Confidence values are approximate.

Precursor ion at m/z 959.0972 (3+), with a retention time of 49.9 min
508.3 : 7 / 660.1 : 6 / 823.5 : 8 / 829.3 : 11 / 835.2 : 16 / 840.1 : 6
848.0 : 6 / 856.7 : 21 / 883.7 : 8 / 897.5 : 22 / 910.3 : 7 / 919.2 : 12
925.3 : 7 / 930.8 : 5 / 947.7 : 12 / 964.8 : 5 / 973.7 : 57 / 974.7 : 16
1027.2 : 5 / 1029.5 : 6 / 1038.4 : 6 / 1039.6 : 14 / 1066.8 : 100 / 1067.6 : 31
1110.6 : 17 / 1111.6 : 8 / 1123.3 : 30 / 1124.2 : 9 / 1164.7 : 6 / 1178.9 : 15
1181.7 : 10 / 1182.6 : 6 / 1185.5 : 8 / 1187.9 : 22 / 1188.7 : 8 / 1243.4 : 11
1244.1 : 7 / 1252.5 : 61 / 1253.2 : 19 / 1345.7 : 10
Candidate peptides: {"WWEEIGEPHHQQHAASEWEWFR": "firm, 99%"}
Calculated mass: 2874.2687 Da | Mass error: +0.4 ppm | Bonds covered: 15 of 21 | Protein match: C2H2-type domain-containing protein (Tb03.5L5.460, Q580U5) | Residues: 91-112 | Protein's organism: Trypanosoma brucei | Residues the ladder does not order: H10-Q12, S16-E17, W18-E19, W20-R22
Labelled peaks: 508.3 (y_3), 660.1 (y_10^2), 823.5 (y_5), 835.2 (y_20^3), 856.7 (y_13^2), 883.7 (b_14^2), 897.5 (y_21^3), 919.2 (b_15^2), 925.3 (y_14^2), 973.7 (y_15^2), 1027.2 (b_17^2), 1038.4 (y_16^2), 1039.6 (y_7), 1066.8 (y_17^2), 1110.6 (y_8), 1111.6 (y_8 isotope), 1123.3 (y_18^2), 1178.9 (y_19-18^2), 1181.7 (y_9), 1182.6 (y_9 isotope), 1187.9 (y_19^2), 1243.4 (y_20-18^2), 1252.5 (y_20^2)

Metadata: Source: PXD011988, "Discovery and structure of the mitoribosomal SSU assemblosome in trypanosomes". Derived from Trypanosoma brucei brucei TREU927. Conditions of this sample: strain: TREU927; material: affinity-purified mitoribosomal small subunit assembly intermediate. The proteins had been digested by trypsin. MS used: LTQ Orbitrap Elite. Expect fragment mass errors of up to 0.5 m/z.